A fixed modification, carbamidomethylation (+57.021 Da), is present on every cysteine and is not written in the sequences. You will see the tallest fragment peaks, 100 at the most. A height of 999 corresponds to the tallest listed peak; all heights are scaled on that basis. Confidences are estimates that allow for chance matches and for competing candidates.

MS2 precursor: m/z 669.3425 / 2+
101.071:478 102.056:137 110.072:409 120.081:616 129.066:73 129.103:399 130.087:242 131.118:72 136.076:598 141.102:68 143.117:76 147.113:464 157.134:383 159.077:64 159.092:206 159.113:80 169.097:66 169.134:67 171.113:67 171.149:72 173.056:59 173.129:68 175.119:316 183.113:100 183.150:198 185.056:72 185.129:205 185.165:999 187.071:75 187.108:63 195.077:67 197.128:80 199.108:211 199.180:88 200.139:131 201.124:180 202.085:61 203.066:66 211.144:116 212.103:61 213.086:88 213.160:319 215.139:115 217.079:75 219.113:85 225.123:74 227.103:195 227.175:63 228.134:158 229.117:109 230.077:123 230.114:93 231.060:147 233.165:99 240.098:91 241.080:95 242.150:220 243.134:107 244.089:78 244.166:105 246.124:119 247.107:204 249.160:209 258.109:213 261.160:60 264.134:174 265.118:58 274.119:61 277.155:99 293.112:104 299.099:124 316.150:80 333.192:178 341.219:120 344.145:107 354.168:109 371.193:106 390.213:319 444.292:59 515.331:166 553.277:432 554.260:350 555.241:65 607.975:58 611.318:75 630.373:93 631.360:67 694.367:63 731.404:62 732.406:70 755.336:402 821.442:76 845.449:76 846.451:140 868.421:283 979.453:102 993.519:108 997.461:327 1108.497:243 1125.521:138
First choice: VLQELSDYGWK, probability 99%
Precursor error: +3.1 ppm
Intensity explained: 43%
Cleavages seen: 8 of 10
From protein: Putative endoplasmic reticulum metallopeptidase 1-B (C44B7.11, Q18600)
Stretches of unproven order: V1-L2, S6-D7
Assigned peaks: y(1) = 147.113; y(2) = 333.192; y(3) = 390.213; y(4) = 553.277; y(6) = 755.336; y(7) = 868.421; y(8) = 997.461; y(9) = 1125.521; b(2) = 213.160; b(3) = 341.219; y(1)-H2O = 129.103; y(1)-NH3 = 130.087; y(8)-H2O = 979.453; y(9)-NH3 = 1108.497; y(9)-H2O++ = 554.260; a(2) = 185.165; internal LSD = 316.150; internal LQE = 371.193; immonium Q = 101.071; immonium E = 102.056; immonium Y = 136.076; immonium W = 159.092

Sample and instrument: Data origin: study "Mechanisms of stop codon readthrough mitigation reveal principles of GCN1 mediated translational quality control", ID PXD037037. Species listed for the study: Caenorhabditis elegans and Homo sapiens. Enzymatic digestion was performed using trypsin. MS2 spectra: HCD, acquired on Q Exactive HF.